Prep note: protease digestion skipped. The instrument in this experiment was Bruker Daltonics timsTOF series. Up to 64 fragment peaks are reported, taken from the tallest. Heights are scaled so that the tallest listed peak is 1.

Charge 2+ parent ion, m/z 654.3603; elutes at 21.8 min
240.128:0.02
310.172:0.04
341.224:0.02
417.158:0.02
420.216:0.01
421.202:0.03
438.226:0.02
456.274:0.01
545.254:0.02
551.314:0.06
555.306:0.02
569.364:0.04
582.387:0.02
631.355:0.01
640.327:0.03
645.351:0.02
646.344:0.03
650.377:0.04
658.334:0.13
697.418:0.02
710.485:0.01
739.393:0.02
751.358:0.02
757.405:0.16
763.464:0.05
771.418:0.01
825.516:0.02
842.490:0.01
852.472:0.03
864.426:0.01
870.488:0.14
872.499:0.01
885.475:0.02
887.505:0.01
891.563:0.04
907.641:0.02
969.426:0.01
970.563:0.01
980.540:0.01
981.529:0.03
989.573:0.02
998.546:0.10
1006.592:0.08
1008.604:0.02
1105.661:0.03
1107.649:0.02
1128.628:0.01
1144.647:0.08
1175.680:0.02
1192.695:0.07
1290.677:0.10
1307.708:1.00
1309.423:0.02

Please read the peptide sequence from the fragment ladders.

A neutral mass of 1306.706 Da follows from the precursor at m/z 654.3603 with charge 2+.

The y ladder begins at 19.018 (water plus a proton) and is read from the C-terminus:
y2 310.172: +291.154 = a gap, perhaps K + Y
y3 438.226: +128.054 = Q
y4 551.314: +113.088 = L/I
y5 650.377: +99.063 = V
y6 763.464: +113.087 = L/I
y7 891.563: +128.099 = K
y8 1006.592: +115.029 = D
y9 1105.661: +99.069 = V
y10 1192.695: +87.034 = S
Going from the last y ion to the whole peptide (MH+): 115.02 = D

b series | from N-terminus | start H+ (1.007):
b? 417.158: +416.151 = residues not identified by this step
b? 545.254: +128.096 = K
b? 658.334: +113.080 = L/I
b? 757.405: +99.071 = V
b? 870.488: +113.083 = L/I
b? 998.546: +128.058 = Q
From the last b ion to the whole peptide (MH+ - H2O): 291.16 = a gap, perhaps K + Y

From these steps alone: DSVDKLVLQ[gap 291.154]. I and L are not distinguished.

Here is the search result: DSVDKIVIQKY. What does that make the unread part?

291.154 Da is KY, whose residues add up to 291.158.
The whole peptide comes to 1306.713 Da, against 1306.706 measured.

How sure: 99%
Annotation:
y2: 310.172
b4: 417.158
y3-H2O: 420.216
y3-NH3: 421.202
y3: 438.226
int VDKI: 456.274
b5: 545.254
y4: 551.314
b10-NH3²⁺: 555.306
b6-H2O: 640.327
precursor-H2O²⁺: 645.351
y5: 650.377
b6: 658.334
b7-H2O: 739.393
b7: 757.405
y6: 763.464
a8: 842.490
b8-H2O: 852.472
b8: 870.488
y7: 891.563
a9: 970.563
b9-H2O: 980.540
b9-NH3: 981.529
y8-NH3: 989.573
b9: 998.546
y8: 1006.592
y9: 1105.661
y10-NH3: 1175.680
y10: 1192.695
precursor: 1307.708